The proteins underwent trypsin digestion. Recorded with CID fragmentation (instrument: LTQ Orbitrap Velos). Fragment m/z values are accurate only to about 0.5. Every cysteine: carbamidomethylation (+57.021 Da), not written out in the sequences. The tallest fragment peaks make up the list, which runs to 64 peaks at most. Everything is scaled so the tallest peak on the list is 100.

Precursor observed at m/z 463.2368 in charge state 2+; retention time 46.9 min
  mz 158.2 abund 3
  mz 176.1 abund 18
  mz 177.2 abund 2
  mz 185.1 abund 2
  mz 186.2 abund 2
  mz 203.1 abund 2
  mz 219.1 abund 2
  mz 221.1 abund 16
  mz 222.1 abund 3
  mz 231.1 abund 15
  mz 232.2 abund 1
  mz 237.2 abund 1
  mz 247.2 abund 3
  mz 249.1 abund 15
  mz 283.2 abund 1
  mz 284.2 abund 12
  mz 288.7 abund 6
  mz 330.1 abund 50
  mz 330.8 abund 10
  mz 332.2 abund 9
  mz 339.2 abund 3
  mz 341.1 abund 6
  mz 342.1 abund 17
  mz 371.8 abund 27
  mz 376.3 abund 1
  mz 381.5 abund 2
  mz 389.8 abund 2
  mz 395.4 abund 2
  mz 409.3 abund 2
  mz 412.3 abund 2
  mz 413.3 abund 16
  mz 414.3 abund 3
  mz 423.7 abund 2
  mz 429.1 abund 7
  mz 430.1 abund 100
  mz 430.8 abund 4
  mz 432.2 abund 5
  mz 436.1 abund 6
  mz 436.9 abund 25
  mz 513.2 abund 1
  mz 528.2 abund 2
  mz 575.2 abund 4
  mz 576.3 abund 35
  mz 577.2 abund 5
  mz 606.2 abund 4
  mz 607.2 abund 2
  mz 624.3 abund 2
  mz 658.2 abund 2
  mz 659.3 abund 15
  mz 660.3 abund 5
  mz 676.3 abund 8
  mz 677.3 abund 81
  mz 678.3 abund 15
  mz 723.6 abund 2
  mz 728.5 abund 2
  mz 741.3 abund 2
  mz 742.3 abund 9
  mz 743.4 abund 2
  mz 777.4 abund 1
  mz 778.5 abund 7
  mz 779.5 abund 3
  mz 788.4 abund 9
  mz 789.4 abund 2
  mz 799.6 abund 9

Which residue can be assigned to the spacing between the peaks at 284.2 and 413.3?
The peaks are 129.1 apart, matching glutamate (E) with residue mass 129.0.

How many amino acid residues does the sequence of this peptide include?
7 residues.

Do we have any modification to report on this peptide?
Yes, the peptide bears a heavy SILAC label on R7.

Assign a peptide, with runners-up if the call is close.
* FTTYEVR(+10.01) - 99%

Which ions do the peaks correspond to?
y1 = 185.1, y2 = 284.2, y3 = 413.3, y4 = 576.3, y4++ = 288.7, y5 = 677.3, y5++ = 339.2, y6 = 778.5, b2 = 249.1, b4 = 513.2, b6 = 741.3, y5-H2O = 659.3, b2-H2O = 231.1, b3-H2O = 332.2, b5-H2O = 624.3, a2 = 221.1, y3 isotope = 414.3, y4 isotope = 577.2, y5 isotope = 678.3, y6 isotope = 779.5